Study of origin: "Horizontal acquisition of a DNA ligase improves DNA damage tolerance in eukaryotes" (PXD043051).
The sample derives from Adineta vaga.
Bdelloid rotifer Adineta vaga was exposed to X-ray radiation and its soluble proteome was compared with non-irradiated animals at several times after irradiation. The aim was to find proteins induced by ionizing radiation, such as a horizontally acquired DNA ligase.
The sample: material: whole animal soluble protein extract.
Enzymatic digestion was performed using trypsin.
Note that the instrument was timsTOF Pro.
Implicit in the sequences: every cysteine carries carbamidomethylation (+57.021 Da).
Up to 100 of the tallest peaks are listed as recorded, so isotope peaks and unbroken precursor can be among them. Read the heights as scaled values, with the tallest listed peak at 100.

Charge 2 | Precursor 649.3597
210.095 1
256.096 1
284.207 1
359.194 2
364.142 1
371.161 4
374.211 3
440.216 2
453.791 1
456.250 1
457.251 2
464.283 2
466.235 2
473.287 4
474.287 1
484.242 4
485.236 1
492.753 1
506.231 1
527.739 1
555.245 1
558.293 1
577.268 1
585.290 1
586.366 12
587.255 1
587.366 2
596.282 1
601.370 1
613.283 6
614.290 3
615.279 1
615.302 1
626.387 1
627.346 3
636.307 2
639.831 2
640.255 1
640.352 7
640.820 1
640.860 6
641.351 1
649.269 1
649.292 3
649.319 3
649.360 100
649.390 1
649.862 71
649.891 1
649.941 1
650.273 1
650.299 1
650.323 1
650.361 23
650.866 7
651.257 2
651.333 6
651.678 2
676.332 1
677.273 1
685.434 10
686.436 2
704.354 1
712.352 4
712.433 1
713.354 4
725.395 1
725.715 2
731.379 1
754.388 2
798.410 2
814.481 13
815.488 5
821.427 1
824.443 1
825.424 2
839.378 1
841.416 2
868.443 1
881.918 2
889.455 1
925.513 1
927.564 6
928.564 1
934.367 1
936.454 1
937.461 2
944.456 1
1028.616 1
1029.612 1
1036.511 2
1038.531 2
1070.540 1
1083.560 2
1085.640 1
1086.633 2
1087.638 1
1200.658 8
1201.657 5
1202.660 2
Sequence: PN(+0.98)GTLEVIVAAGR
Conf.: high, 98%
Lower-ranked matches: none in contention
Modifications: deamidation on N2
Formula: C56H96N16O19
Calculated mass: 1296.7038 Da
Share of listed intensity explained: 67%
Bond coverage: 9 of 12
Residues the ladder does not order: A10-R13
Interpreted peaks: y4 (374.211), y5 (473.287), y6 (586.366), y7 (685.434), y8 (814.481), y9 (927.564), y9(2+) (464.283), y10 (1028.616), y11 (1085.640), y12 (1200.658), b4 (371.161), b5 (484.242), b6 (613.283), b7 (712.352), b8 (825.424), y5-17 (456.250), b5-18 (466.235), a6 (585.290), parent-18(2+) (640.352), parent(2+) (649.360), y5 iso1 (474.287), y6 iso1 (587.366), b6 iso1 (614.290), parent(2+) iso1 (649.862), y7 iso1 (686.436), y8 iso1 (815.488), y9 iso1 (928.564), y10 iso1 (1029.612), y12 iso1 (1201.657), y12 iso2 (1202.660)